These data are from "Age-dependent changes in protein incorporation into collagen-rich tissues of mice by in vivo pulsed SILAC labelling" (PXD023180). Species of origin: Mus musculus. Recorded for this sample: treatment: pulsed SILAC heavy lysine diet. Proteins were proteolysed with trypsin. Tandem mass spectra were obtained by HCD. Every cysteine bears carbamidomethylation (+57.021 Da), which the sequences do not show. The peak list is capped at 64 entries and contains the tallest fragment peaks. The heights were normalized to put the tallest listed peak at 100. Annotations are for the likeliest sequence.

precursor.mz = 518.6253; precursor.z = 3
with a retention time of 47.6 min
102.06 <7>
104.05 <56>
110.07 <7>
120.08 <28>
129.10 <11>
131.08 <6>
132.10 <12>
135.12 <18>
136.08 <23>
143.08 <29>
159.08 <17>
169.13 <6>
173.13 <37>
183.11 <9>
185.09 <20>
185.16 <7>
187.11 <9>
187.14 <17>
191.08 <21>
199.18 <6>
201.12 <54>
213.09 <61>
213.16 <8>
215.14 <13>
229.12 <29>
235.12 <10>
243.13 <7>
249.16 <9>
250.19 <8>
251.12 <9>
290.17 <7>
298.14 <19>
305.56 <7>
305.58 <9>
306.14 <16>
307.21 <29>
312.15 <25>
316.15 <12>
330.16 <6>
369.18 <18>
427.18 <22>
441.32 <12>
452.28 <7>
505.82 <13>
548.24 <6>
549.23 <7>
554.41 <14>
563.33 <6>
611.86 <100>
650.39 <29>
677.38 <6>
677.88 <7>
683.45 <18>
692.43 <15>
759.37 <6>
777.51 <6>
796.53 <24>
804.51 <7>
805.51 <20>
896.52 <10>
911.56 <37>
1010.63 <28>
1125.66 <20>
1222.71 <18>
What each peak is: [(250.19, "y2 +PK(+6.02)"), (307.21, "y3 +G"), (441.32, "y4 +K(+6.02)"), (554.41, "y5 +L"), (683.45, "y6 +E"), (796.53, "y7 +L"), (911.56, "y8 +D"), (1010.63, "y9 +V"), (505.82, "y9²⁺"), (1125.66, "y10 +D"), (563.33, "y10²⁺"), (1222.71, "y11 +P"), (611.86, "y11²⁺"), (677.38, "y12²⁺ +M"), (201.12, "b2 +IS"), (135.12, "y1-H2O"), (183.11, "b2-H2O"), (173.13, "a2"), (185.09, "int. PD-CO"), (213.09, "int. PD"), (215.14, "int. LE-CO"), (229.12, "int. DL"), (243.13, "int. LE"), (312.15, "int. PDV"), (427.18, "int. PDVD"), (102.06, "Imm-E"), (104.05, "Imm-M"), (677.88, "y12²⁺ M+1")]
ID: ISMPDVDLELK(+6.02)GPK(+6.02) (99%)
Chemical formula: C56[13C]12H116N16O22S
Precursor error: -2.1 ppm
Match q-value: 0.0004
Source protein: AHNAK nucleoprotein (Ahnak, E9Q616)
Precursor neutral mass: 1552.854 Da
Stretches of unproven order: I1-S2, P13-K14